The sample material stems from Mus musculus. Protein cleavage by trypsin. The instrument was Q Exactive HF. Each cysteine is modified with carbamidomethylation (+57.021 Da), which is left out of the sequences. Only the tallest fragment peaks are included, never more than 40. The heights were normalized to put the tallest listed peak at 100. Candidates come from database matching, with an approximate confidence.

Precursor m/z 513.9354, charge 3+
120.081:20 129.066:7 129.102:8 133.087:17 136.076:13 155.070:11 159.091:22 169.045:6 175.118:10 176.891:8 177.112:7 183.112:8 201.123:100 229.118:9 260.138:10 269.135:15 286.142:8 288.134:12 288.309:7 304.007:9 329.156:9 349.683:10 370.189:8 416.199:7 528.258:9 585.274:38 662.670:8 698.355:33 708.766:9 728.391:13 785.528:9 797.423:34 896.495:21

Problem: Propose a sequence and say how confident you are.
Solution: DLGATWVVLGHSER [0.99]

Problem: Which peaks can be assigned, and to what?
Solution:
175.118,y1
528.258,y4
585.274,y5
698.355,y6
349.683,y6(2+)
797.423,y7
896.495,y8
229.118,b2
286.142,b3
201.123,a2
129.066,int. GA
260.138,int. TW-CO
288.134,int. TW
159.091,imm(W)

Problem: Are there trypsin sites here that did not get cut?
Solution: It has none.

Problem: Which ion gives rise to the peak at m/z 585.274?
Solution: mz=585.274; ion=y5; description=the last 5 residues (GHSER), charge 1+